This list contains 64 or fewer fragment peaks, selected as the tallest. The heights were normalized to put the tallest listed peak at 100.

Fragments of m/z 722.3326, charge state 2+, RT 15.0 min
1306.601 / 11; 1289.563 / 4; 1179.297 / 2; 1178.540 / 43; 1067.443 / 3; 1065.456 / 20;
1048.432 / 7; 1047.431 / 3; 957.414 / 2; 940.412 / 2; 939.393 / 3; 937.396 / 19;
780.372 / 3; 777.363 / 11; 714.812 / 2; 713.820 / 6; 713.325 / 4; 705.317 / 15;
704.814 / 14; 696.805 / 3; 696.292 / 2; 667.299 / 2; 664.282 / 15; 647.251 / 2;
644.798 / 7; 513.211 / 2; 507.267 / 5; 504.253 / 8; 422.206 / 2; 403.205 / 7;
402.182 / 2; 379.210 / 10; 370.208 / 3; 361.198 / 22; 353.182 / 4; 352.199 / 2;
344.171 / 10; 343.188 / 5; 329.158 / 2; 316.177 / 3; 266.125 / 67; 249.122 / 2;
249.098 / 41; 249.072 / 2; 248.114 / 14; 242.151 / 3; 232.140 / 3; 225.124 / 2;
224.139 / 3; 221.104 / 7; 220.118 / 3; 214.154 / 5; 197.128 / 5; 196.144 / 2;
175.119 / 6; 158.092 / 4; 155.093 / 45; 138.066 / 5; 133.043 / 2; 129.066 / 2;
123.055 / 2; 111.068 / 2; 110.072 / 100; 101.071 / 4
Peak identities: 175.119 -> y1; 232.140 -> y2; 403.205 -> y4; 504.253 -> y5; 664.282 -> y6; 777.363 -> y7; 937.396 -> y8; 1065.456 -> y9; 1178.540 -> y10; 1306.601 -> y11; 266.125 -> b2; 379.210 -> b3; 507.267 -> b4; 667.299 -> b5; 940.412 -> b7; 158.092 -> y1-NH3; 329.158 -> y3-NH3; 647.251 -> y6-NH3; 1048.432 -> y9-NH3; 1289.563 -> y11-NH3; 644.798 -> y11-H2O²⁺; 248.114 -> b2-H2O; 249.098 -> b2-NH3; 361.198 -> b3-H2O; 713.325 -> prec-H2O²⁺; 713.820 -> prec-NH3²⁺; 214.154 -> int QL-CO; 242.151 -> int QL; 370.208 -> int QLQ; 402.182 -> int LQC[Carbamidomethyl]; 101.071 -> imm Q; 110.072 -> imm H; 133.043 -> imm C(cam)
Ranked matches: {"HQLQC[Carbamidomethyl]LC[Carbamidomethyl]TGNGR": "firm"}
Mass error: -0.0 ppm
Bonds covered: 10 of 11
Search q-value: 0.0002

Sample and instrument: The material is from Salmo salar. Recorded for this sample: material: blood serum. Enzyme: trypsin. Acquired on Q Exactive with HCD.